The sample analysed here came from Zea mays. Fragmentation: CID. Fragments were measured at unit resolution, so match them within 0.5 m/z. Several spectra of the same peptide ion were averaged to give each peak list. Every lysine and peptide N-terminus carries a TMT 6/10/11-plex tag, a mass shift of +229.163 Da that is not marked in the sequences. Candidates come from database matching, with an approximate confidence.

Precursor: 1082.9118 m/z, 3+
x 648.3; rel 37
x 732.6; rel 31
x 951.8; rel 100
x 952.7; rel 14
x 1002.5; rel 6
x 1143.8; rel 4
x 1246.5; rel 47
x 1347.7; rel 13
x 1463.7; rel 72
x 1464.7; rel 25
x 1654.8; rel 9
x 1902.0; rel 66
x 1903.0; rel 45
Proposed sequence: YAAIAQDNGLVPIVEPEILLDGDHGIER
Confidence in the match: tentative, 60%
Competing matches: n/a
Annotated peaks: 951.8 y17(2+) | 1463.7 y13 | 1902.0 y17 | 1246.5 b10 | 1903.0 y17 isotope | 648.3 b4 | 732.6 y13(2+) | 1464.7 y13 isotope | 1347.7 y25-H2O(2+) | 1654.8 b14